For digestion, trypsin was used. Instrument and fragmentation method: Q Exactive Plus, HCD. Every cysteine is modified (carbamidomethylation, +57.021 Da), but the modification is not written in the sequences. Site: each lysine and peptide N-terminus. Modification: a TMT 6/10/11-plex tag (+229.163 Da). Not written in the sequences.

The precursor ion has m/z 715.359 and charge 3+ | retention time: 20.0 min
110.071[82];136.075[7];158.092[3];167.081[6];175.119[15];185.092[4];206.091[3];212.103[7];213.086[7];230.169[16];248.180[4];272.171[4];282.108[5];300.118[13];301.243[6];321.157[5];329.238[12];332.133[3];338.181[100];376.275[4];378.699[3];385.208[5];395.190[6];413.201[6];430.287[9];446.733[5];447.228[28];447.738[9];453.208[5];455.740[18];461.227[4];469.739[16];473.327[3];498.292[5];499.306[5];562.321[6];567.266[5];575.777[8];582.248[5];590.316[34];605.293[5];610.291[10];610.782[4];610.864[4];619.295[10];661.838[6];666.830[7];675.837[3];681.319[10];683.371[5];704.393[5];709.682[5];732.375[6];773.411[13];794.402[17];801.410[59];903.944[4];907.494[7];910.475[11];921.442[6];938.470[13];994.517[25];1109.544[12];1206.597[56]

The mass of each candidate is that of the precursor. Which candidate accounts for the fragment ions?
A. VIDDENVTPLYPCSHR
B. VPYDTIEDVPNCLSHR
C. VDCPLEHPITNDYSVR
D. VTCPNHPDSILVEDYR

Answer: D (VTCPNHPDSILVEDYR). Matching the b and y ions to the spectrum gives 3 for A, 3 for B, 2 for C and 21 for D.

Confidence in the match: confident
Ions assigned: 338.181 y2 | 110.071 H immonium | 801.410 b5 | 1206.597 y10 | 590.316 b3 | 994.517 y8 | 794.402 y6 | 230.169 tag ion | 469.739 b6++ | 175.119 y1 | 938.470 b6 | 773.411 a5 | 300.118 int(PDS) | 329.238 b1 | 1109.544 y9 | 910.475 a6 | 610.291 b9-H2O++ | 619.295 b9++ | 681.319 y5 | 430.287 b2 | 575.777 b8++ | 213.086 int(PD) | 136.075 Y immonium | 666.830 b10-H2O++ | 212.103 int(PN) | 907.494 y7 | 413.201 int(PDSI) | 732.375 b11++ | 301.243 a1 | 562.321 a3 | 921.442 b6-NH3 | 321.157 y2-NH3 | 709.682 p-NH3+++ | 582.248 y4 | 453.208 y3 | 567.266 b8-NH3++ | 282.108 int(PDS-H2O) | 461.227 b6-NH3++ | 610.782 b9-NH3++ | 185.092 int(PD-CO) | 903.944 b14++ | 675.837 b10++ | 158.092 y1-NH3